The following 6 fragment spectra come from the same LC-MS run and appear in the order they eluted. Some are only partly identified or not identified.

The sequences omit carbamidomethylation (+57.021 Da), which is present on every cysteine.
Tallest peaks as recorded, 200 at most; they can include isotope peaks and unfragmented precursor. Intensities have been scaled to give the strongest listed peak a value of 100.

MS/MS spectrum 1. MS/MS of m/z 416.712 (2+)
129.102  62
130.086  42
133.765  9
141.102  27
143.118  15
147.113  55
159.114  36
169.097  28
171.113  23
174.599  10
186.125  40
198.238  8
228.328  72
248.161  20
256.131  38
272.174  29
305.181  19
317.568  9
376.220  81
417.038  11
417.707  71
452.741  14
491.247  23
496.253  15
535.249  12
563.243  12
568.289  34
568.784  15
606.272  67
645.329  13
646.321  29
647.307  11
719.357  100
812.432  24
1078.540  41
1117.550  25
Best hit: IGGNDATGK
Estimated probability: 0.90
Calculated monoisotopic mass: 831.4086 Da
Species: Kingella kingae
Matched peaks: y1 = 147.113 | y3 = 305.181 | y4 = 376.220 | y5 = 491.247 | b2 = 171.113 | y1-H2O = 129.102 | y1-NH3 = 130.086 | y2-H2O = 186.125 | a2 = 143.118

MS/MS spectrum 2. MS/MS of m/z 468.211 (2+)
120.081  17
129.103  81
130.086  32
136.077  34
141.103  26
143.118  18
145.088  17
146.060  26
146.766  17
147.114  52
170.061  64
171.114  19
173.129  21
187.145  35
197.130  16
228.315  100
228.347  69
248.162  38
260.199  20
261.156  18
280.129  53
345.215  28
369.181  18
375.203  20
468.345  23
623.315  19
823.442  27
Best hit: not identified

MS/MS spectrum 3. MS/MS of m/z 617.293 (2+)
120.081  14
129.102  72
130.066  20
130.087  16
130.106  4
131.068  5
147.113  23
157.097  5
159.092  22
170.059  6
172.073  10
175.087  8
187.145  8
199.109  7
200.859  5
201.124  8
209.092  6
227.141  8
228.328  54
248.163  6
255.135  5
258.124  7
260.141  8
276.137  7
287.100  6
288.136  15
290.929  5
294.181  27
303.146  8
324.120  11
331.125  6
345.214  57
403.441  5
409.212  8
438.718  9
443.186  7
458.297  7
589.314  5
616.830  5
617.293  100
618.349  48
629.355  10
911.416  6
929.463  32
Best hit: unassigned

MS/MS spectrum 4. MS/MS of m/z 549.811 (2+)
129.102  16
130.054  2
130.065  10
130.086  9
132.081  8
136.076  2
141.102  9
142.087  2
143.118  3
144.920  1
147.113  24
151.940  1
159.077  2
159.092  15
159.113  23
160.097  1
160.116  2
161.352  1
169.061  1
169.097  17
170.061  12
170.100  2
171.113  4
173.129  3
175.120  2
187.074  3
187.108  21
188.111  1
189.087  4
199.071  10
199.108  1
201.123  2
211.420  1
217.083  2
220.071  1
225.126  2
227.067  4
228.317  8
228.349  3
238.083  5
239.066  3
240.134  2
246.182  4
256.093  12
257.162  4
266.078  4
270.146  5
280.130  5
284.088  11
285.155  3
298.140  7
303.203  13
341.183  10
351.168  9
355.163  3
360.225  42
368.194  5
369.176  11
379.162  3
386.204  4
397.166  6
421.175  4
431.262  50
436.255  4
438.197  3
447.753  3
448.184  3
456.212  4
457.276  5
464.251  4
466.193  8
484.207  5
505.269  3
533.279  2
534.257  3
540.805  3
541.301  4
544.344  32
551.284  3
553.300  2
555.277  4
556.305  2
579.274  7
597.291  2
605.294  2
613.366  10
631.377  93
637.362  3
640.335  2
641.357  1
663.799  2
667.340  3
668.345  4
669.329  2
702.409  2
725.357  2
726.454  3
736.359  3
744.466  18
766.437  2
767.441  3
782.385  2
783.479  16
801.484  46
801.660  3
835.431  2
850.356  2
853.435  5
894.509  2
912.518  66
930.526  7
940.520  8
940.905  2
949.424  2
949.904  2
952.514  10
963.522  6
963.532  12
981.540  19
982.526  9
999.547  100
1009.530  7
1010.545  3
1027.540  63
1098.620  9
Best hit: no peptide assigned

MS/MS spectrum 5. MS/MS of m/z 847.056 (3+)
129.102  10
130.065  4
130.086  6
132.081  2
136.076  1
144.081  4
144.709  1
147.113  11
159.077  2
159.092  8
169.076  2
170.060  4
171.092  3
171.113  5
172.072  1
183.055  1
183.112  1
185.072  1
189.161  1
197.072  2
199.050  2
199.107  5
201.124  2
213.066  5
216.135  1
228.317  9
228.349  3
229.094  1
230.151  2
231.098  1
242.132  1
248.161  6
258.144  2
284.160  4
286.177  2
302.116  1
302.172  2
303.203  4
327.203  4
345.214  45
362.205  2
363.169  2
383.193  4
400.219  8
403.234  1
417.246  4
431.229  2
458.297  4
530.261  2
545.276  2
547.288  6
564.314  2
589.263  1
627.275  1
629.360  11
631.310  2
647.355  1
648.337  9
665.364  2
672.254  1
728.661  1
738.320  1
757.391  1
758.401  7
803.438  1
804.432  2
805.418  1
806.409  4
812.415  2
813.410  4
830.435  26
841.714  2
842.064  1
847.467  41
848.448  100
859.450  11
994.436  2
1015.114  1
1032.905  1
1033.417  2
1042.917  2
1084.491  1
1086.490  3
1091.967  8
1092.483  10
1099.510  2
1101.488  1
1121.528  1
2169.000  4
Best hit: unidentified

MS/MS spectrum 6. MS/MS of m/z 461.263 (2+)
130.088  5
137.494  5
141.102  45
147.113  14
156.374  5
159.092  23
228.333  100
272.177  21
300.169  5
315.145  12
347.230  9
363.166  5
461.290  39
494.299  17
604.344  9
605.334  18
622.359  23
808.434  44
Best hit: IWQFSLK
Estimated probability: 0.95
Calculated monoisotopic mass: 920.5120 Da
Species: Kingella kingae
Matched peaks: y1 = 147.113 | y3 = 347.230 | y4 = 494.299 | y5 = 622.359 | y6 = 808.434 | b2 = 300.169 | y1-NH3 = 130.088 | y5-H2O = 604.344 | y5-NH3 = 605.334 | a2 = 272.177 | WQ internal = 315.145 | QFS internal = 363.166 | imm W = 159.092

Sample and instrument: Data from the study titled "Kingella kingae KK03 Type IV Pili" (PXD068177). The material is from Kingella kingae PYKK081. Sample conditions: strain: KK03; genotype: wild type; material: purified type IV pili; medium: chocolate agar. Digestion was done with trypsin. Tandem mass spectra were obtained on Orbitrap Exploris 480.